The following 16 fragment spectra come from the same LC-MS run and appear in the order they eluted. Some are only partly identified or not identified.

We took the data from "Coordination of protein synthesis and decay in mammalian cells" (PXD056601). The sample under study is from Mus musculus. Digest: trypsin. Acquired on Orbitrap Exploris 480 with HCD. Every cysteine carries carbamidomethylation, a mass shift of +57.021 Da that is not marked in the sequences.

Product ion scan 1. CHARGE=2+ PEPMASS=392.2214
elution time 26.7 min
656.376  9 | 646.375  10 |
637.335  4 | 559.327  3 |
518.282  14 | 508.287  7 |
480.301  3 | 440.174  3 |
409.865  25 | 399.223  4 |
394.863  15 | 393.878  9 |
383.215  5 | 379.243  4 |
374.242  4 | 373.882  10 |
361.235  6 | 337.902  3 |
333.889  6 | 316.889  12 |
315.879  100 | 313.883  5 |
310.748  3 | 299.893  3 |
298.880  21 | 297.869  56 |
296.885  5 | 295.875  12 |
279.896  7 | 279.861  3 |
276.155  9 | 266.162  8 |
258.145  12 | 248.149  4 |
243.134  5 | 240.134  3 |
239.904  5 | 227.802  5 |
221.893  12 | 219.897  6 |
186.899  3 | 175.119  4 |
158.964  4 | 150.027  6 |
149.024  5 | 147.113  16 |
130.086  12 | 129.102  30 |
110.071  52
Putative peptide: not identified

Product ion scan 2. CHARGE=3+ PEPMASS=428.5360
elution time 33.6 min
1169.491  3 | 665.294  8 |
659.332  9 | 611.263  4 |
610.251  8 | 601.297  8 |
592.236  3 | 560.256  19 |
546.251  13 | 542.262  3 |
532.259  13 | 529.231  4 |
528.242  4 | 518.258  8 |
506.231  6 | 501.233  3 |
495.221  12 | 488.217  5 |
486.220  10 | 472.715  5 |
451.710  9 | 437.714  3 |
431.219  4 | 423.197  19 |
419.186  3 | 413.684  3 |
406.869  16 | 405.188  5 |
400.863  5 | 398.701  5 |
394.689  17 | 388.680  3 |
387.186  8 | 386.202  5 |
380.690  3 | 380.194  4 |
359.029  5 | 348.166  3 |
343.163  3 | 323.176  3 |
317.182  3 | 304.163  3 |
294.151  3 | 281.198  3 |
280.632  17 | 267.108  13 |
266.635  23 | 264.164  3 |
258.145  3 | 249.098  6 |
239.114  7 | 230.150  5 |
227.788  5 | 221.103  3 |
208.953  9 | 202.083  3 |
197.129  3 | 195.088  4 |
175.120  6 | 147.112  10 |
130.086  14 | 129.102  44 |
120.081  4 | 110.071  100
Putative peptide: no confident match

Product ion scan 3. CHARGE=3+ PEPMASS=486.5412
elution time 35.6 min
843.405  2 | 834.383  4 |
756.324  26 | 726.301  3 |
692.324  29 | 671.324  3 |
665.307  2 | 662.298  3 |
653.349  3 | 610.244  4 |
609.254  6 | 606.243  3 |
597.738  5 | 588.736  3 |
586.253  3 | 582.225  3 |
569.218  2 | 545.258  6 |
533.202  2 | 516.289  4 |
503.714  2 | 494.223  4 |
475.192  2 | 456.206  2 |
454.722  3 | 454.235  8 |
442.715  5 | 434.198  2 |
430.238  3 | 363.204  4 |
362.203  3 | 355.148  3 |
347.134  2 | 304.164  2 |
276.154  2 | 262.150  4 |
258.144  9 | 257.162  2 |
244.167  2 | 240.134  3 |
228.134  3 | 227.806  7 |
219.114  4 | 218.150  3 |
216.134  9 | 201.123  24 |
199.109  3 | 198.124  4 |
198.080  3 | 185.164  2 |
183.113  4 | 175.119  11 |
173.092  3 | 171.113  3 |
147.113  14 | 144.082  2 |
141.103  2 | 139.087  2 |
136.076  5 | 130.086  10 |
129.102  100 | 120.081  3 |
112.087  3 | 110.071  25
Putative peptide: unassigned

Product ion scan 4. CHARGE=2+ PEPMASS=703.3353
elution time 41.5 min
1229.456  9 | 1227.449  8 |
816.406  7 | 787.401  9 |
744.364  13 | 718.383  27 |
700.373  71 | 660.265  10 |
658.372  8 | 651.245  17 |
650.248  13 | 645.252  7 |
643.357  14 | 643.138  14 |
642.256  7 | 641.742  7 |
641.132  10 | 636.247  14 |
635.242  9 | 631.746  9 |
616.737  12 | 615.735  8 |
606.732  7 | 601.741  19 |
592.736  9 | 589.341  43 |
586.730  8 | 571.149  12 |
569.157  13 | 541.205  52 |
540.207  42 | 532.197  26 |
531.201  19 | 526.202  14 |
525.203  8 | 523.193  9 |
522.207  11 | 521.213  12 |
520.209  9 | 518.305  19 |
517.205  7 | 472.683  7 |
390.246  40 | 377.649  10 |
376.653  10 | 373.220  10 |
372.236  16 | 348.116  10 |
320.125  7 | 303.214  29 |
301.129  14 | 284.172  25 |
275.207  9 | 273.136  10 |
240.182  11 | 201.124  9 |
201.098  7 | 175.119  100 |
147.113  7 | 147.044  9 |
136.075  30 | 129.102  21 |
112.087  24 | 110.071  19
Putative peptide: none found

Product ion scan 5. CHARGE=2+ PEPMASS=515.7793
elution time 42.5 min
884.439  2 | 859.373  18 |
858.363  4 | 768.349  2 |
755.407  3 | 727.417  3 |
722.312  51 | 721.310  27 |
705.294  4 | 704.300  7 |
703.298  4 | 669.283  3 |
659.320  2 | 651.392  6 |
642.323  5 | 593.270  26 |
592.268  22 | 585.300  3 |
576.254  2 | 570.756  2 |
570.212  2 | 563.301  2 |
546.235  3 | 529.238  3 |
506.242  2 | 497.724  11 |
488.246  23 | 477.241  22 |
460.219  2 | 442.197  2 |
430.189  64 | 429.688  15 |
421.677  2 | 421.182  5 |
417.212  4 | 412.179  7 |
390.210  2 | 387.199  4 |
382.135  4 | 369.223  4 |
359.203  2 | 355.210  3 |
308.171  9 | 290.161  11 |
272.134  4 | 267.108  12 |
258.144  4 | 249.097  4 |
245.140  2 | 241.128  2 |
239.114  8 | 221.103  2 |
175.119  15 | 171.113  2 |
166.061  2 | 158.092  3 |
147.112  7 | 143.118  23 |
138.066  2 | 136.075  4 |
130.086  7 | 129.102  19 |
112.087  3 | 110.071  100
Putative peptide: QRDELIEK
Certainty: medium
Peak assignments:
ion	m/z
y1	147.112
b4	529.238
b5	642.323
b6	755.407
y1-H2O	129.102
y1-NH3	130.086
y2-H2O	258.144
a6	727.417
immonium R-NH3	112.087

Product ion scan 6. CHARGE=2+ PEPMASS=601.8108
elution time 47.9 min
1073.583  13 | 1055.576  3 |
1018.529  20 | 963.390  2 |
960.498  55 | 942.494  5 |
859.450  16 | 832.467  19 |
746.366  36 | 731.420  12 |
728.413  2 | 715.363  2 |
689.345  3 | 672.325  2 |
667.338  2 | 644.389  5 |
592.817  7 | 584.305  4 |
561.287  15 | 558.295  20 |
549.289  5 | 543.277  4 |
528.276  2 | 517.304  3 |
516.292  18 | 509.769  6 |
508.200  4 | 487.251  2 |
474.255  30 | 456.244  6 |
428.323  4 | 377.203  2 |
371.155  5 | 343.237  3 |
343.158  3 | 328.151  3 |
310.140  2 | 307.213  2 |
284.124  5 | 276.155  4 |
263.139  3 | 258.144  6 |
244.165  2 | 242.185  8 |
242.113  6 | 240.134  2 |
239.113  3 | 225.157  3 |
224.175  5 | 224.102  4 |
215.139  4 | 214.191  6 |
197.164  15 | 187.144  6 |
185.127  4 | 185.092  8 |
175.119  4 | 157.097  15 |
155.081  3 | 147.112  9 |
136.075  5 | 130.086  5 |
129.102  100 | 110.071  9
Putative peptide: not identified
A peptide near this m/z would explain some peaks: KITIGQSPTEK/2 at m/z 601.34, with y1 147.112, b2 242.185, y2 276.155, y3 377.203, y4 474.255, y5 561.287, y6 689.345, y7 746.366, y8 859.450, y9 960.498, b10 1055.576, y10 1073.583

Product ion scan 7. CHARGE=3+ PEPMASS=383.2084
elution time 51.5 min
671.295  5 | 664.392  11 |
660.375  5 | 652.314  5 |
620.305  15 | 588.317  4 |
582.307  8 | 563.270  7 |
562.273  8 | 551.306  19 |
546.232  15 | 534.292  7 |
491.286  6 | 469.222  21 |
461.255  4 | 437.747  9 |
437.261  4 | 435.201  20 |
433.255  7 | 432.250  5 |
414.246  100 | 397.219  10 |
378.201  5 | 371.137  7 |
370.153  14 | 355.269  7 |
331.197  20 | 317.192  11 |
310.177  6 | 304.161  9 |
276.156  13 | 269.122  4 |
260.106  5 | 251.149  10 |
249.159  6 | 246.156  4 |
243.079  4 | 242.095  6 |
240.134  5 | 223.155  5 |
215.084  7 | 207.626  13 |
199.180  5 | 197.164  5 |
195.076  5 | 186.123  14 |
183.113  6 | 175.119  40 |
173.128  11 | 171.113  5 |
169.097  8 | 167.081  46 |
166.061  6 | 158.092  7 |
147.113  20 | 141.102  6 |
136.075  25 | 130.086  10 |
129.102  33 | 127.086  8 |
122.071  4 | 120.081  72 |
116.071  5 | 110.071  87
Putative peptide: KLIETQMER
Certainty: fairly high
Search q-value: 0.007
Order not shown by the fragments: K1-I3, E4-Q6
Peak assignments:
ion	m/z
y1	175.119
y2	304.161
y3	435.201
b3	355.269
y1-NH3	158.092
y4-NH3	546.232
Probably mixed in: QMQVLHPAAR/3 at m/z 384.21, with y2 246.156, b2 260.106, y3 317.192, y4 414.246, y5 551.306, y6 664.392

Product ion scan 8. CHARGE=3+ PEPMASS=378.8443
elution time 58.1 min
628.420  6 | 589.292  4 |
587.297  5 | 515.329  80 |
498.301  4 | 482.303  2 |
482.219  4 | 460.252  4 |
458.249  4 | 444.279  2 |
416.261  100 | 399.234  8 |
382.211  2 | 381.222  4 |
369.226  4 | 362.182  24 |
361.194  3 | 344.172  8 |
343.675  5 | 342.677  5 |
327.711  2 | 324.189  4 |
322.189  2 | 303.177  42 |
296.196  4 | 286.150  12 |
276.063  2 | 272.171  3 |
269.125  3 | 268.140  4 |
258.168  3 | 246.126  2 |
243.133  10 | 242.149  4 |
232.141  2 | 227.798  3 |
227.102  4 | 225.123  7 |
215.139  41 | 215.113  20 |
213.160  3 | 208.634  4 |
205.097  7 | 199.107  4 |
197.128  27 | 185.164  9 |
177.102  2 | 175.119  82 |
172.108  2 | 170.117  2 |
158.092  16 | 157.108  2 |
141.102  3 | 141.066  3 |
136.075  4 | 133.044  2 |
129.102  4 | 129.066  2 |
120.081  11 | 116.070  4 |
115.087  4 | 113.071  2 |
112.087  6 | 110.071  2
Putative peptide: no peptide assigned

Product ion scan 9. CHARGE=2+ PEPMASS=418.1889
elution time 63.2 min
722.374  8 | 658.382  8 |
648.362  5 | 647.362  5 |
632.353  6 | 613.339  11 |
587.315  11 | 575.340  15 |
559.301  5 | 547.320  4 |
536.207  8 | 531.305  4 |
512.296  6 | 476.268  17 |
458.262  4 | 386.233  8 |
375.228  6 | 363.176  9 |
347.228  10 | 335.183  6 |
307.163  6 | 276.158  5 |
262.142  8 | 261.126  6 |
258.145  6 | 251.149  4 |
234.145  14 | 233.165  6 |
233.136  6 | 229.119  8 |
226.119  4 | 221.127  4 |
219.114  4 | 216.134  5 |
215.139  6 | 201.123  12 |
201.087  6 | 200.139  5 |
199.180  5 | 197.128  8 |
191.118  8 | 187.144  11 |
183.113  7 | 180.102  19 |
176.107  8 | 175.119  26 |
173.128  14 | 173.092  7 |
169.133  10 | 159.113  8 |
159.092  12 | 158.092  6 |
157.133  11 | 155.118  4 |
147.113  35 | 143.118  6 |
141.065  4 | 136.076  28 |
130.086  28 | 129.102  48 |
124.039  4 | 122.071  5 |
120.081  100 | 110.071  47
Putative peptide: unidentified

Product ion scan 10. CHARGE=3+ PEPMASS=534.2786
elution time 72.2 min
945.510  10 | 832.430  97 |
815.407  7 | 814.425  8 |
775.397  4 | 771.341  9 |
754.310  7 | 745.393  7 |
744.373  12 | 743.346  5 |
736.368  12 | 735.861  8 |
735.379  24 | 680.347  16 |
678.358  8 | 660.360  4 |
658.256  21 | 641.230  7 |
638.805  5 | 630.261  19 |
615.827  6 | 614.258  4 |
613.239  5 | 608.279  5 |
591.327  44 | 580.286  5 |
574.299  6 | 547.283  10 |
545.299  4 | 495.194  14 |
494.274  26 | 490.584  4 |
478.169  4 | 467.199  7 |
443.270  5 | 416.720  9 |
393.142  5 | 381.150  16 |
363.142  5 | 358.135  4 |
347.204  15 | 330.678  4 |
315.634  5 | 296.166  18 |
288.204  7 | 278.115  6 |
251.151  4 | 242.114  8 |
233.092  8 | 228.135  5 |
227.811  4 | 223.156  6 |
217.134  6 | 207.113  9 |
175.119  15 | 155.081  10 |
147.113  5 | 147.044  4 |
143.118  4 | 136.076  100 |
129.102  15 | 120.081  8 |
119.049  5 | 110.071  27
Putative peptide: IQEETDRLAQELR
Certainty: fairly high
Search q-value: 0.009
Order not shown by the fragments: E4-D6, R7-A9, Q10-E11
Peak assignments:
ion	m/z
y1	175.119
y2	288.204
y4	545.299
y7++	443.270
y10++	615.827
y11++	680.347
y12++	744.373
y12-H2O++	735.379
y12-NH3++	735.861
y12-NH3++ isotope	736.368
Probably mixed in: YNDQHIPGSPFTAR/3 at m/z 534.92, with b2 278.115, y3 347.204, b3 393.142, y4 494.274, y5 591.327, b5 658.256, y6 678.358, b6 771.341, y8 832.430, y9 945.510

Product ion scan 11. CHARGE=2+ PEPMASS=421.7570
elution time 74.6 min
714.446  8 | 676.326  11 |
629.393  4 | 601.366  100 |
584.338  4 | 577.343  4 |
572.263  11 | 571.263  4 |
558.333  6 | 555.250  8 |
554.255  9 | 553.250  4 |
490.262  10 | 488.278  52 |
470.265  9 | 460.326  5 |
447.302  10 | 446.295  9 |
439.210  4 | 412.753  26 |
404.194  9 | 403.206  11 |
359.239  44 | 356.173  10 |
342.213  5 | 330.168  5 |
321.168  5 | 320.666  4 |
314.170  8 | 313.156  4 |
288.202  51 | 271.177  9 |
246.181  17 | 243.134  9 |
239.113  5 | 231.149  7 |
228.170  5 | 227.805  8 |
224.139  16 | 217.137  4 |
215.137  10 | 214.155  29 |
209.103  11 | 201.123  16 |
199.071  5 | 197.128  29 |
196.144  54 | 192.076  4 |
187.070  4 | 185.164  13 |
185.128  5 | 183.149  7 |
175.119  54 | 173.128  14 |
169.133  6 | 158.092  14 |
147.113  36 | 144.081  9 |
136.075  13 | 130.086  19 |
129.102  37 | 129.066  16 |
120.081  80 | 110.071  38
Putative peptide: QILEALR
Certainty: high
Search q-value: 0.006
Order not shown by the fragments: none
Peak assignments:
ion	m/z
y1	175.119
y2	288.202
y3	359.239
y4	488.278
y5	601.366
y6	714.446
y1-NH3	158.092
y2-NH3	271.177
y3-NH3	342.213
y5-NH3	584.338
b2-H2O	224.139
a2	214.155
parent-H2O++	412.753
int LEA	314.170

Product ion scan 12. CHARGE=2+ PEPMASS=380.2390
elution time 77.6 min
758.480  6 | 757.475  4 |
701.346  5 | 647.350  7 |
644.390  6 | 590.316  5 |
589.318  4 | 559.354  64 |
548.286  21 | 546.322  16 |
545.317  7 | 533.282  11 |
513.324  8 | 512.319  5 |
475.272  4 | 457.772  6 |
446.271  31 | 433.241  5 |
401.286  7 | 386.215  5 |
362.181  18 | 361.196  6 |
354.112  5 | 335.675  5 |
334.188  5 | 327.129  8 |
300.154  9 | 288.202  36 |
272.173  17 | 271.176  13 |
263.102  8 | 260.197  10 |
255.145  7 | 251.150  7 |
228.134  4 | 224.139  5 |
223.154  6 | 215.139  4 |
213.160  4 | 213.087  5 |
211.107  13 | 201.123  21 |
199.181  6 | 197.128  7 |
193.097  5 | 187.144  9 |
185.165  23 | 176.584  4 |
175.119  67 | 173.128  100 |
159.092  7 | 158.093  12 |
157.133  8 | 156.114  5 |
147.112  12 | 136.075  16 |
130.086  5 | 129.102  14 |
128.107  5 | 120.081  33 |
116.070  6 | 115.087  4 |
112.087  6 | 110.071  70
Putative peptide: SLLGTLR
Certainty: low
Peak assignments:
ion	m/z
y1	175.119
y2	288.202
y4	446.271
y5	559.354
b2	201.123
y1-NH3	158.093
y2-NH3	271.176
a2	173.128
immonium R-NH3	112.087

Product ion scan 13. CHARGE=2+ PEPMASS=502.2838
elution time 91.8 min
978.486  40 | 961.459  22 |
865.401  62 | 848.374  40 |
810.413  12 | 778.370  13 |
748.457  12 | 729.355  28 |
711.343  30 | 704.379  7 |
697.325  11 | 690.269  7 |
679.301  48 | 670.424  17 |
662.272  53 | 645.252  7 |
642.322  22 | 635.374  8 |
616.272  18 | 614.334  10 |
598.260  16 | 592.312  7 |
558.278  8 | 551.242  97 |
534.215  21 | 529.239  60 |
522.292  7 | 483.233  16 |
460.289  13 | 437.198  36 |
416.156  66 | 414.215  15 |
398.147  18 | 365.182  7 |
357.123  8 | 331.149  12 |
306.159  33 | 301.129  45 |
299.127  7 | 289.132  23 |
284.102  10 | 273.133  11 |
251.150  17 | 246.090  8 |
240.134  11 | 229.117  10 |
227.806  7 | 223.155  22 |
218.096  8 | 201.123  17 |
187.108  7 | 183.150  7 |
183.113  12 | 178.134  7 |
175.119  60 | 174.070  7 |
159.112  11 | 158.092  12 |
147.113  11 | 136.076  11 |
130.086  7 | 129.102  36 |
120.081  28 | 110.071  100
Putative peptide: none found
A peptide near this m/z would explain some peaks: LDYHISVQNMMR/3 at m/z 502.91, with y1 175.119, b2 229.117, y2 306.159, y3 437.198, b4 529.239, y4 551.242, b5 642.322, y5 679.301, b6 729.355, y6 778.370, y7 865.401, y8 978.486

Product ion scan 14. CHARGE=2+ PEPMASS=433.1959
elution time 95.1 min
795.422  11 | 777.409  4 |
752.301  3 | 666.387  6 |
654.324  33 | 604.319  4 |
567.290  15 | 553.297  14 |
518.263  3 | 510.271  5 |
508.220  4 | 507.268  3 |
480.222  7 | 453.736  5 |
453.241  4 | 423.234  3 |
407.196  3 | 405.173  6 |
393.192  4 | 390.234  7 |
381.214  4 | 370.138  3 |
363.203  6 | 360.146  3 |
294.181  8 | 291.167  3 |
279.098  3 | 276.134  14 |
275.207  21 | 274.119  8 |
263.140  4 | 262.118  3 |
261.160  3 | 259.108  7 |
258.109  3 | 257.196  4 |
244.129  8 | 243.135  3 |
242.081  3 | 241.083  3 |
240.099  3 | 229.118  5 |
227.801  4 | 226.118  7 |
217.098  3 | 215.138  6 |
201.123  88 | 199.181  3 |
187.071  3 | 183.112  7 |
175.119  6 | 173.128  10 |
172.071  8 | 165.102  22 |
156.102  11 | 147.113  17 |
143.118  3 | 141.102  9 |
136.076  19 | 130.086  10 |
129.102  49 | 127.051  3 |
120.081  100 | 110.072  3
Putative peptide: no peptide assigned

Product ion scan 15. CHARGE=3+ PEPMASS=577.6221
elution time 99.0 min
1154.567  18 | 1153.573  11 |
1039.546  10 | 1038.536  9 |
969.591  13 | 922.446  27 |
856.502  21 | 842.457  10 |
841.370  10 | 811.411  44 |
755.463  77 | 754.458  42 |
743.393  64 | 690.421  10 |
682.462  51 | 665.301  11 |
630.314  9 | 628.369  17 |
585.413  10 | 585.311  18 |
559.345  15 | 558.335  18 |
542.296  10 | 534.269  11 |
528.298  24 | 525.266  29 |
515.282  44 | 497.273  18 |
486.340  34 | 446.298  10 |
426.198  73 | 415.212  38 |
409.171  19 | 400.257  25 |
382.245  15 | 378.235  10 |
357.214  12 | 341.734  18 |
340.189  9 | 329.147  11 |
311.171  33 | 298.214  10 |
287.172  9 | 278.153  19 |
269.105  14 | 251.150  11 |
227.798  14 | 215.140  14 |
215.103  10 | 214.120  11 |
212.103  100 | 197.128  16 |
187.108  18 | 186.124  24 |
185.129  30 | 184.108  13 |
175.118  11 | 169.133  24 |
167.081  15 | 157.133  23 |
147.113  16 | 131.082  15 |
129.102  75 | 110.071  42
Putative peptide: no peptide assigned
A peptide near this m/z would explain some peaks: SAKLDIDVPNVDVQGPELHMK/4 at m/z 577.05, with y1 147.113, y2 278.153, b3 287.172, b4 400.257, y3 415.212, b5 515.282, y4 528.298, b6 628.369, b7 743.393, y7 811.411, b8 842.457, y9 1038.536, y10 1153.573

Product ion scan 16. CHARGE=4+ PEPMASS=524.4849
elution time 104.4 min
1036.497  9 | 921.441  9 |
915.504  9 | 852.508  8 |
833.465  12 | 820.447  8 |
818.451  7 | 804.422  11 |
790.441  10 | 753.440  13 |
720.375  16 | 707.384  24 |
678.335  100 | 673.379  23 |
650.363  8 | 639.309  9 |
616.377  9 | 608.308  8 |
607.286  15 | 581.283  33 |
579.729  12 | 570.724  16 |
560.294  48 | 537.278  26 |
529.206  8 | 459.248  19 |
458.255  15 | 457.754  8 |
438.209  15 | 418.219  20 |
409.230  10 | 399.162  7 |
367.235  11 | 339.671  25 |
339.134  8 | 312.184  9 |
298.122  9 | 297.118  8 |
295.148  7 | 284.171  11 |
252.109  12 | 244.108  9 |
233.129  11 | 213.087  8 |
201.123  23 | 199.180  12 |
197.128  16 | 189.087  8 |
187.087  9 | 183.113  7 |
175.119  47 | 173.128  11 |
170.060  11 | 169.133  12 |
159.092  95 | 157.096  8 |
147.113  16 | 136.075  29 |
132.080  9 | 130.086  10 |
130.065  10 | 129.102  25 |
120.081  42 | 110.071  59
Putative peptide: unidentified
A peptide near this m/z would explain some peaks: HNSVVLGWPYGWR/3 at m/z 524.27, with y1 175.119, b2 252.109, y3 418.219, b4 438.209, b5 537.278, y4 581.283, b6 650.363, y5 678.335, b7 707.384, y7 921.441